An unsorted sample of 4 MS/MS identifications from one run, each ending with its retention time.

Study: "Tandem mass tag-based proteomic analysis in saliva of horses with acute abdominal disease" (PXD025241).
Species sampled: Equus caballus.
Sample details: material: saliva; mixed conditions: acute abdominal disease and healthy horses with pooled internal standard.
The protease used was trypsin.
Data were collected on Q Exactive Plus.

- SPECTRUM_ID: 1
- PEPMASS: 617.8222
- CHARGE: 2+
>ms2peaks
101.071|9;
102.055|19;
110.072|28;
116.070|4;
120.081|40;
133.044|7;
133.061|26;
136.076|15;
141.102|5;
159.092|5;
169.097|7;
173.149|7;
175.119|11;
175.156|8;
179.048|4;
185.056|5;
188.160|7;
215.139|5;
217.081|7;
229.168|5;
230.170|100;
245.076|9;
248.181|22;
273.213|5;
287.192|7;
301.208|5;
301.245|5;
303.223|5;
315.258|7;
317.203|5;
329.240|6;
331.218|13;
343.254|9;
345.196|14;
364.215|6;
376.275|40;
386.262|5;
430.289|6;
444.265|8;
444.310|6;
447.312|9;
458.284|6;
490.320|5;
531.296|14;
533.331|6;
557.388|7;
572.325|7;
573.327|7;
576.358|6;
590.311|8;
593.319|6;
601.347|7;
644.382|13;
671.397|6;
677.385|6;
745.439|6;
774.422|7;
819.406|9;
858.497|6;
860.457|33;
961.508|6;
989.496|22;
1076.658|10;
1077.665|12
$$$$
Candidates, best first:
1) [TMT6plex]-VDSLTDEIN (confident, 99%)
Marked peaks:
* 102.06 = imm(E)
* 133.06 = y1
* 230.17 = cleaved tag
* 301.25 = a1
* 329.24 = b1
* 444.27 = b2
* 531.30 = b3
* 644.38 = b4
* 745.44 = b5
* 860.46 = b6
* 961.51 = a7
* 989.50 = b7
tR = 81.8 min

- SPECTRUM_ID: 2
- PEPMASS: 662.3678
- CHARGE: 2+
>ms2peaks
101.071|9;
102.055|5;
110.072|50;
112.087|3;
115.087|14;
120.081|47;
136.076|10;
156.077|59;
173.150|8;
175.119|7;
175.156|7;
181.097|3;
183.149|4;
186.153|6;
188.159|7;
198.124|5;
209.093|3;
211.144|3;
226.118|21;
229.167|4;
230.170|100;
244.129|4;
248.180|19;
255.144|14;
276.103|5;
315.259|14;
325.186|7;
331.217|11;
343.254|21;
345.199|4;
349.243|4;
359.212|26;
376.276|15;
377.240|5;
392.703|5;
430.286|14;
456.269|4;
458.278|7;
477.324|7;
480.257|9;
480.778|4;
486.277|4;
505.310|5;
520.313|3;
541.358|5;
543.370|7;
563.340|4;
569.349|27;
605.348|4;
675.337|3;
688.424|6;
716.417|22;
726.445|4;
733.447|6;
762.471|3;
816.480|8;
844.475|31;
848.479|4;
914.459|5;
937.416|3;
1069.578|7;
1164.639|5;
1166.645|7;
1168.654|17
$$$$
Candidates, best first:
1) [TMT6plex]-EPLFQPQVH (confident, 99%)
Marked peaks:
* 101.07 = imm(Q)
* 102.06 = imm(E)
* 110.07 = imm(H)
* 120.08 = imm(F)
* 156.08 = y1
* 183.15 = internal-PL-CO
* 198.12 = internal-QP-CO
* 211.14 = internal-PL
* 226.12 = internal-QP
* 230.17 = cleaved tag
* 255.14 = y2
* 325.19 = internal-PQV
* 331.22 = a1
* 359.21 = b1
* 456.27 = b2
* 480.26 = y4
* 541.36 = a3
* 569.35 = b3
* 688.42 = a4
* 716.42 = b4
* 816.48 = a5
* 844.48 = b5
* 1069.58 = b7
* 1168.65 = b8
tR = 74.5 min

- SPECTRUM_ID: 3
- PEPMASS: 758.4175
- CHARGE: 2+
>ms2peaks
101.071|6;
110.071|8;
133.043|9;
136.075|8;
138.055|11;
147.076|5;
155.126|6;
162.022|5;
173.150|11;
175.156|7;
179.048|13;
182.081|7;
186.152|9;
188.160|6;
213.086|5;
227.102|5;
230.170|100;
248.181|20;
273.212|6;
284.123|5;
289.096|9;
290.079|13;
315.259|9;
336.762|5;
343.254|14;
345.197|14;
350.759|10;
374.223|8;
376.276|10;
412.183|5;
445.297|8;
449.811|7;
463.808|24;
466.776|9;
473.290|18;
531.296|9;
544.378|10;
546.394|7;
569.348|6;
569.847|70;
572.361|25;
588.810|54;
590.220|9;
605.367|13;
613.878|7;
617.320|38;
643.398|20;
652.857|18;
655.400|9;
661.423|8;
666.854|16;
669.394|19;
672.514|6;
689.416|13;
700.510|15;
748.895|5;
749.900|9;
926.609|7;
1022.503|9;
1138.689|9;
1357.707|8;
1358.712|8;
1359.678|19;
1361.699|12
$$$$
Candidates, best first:
1) [TMT6plex]-LK[TMT6plex]PEPDAQC[Carbamidomethyl] (confident, 99%)
Marked peaks:
* 101.07 = imm(Q)
* 133.04 = imm(C(cam))
* 179.05 = y1
* 230.17 = cleaved tag
* 284.12 = internal-PDA
* 289.10 = y2-H2O
* 290.08 = y2-NH3
* 315.26 = a1
* 343.25 = b1
* 412.18 = internal-PDAQ
* 463.81 = b4(2+)
* 569.85 = b6(2+)
* 590.22 = y5
* 605.37 = b7(2+)
* 669.39 = b8(2+)
* 672.51 = a2
* 700.51 = b2
* 749.90 = prec-NH3(2+)
* 926.61 = b4
* 1138.69 = b6
tR = 60.1 min

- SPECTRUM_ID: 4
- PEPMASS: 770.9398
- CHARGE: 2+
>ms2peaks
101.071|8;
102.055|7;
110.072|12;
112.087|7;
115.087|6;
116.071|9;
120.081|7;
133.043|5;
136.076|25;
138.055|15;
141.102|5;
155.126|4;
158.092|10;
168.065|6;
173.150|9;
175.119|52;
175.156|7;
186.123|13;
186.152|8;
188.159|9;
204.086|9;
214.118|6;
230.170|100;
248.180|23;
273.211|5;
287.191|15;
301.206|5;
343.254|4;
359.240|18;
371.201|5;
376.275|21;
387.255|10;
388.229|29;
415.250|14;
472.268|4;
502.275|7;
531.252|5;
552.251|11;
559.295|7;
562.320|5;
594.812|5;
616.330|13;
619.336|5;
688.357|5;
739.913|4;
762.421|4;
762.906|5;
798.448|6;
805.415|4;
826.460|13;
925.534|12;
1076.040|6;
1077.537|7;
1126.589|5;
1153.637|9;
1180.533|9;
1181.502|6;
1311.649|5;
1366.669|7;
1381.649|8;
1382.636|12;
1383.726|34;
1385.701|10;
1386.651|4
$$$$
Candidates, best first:
1) [TMT6plex]-GQGSGPIVLDNVR (confident, 99%)
Marked peaks:
* 101.07 = imm(Q)
* 112.09 = imm(R-NH3)
* 158.09 = y1-NH3
* 175.12 = y1
* 230.17 = cleaved tag
* 287.19 = b1
* 371.20 = y3-NH3
* 387.26 = a2
* 388.23 = y3
* 415.25 = b2
* 472.27 = b3
* 559.30 = b4
* 616.33 = b5
* 619.34 = y12-NH3(2+)
* 762.42 = prec-NH3(2+)
* 826.46 = b7
* 925.53 = b8
* 1153.64 = b10
tR = 68.5 min